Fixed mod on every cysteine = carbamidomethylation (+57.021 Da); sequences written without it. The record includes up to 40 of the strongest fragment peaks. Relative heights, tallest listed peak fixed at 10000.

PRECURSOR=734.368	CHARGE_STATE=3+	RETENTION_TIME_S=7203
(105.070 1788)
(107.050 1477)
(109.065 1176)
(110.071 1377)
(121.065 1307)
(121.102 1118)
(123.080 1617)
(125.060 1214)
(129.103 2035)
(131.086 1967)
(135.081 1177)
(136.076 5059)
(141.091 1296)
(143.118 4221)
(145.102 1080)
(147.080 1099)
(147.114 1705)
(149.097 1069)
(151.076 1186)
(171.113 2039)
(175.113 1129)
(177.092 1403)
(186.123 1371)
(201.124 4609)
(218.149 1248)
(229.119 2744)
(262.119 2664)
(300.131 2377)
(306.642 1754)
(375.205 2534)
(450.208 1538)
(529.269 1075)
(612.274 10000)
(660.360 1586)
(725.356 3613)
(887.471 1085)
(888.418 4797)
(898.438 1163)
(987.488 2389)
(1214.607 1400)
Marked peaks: 110.071 = immonium H, 136.076 = immonium Y, 201.124 = a2, 229.119 = b2, 300.131 = y3, 306.642 = y6++, 450.208 = internal PSQH, 529.269 = b5, 612.274 = y6, 725.356 = y7, 888.418 = y8, 987.488 = y9, 1214.607 = b12
Putative peptide: DIAQTLANSSNVVYLPSQHSG (probable)
PTMs: none
Theoretical neutral mass: 2200.0760 Da
Share of listed intensity explained: 50%
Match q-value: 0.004
Protein's organism: Saccharomyces cerevisiae
Peptide ends: one end was not made by the enzyme

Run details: organism=Saccharomyces cerevisiae. Proteolysis was carried out with trypsin. The peptides were measured on Orbitrap Exploris 480.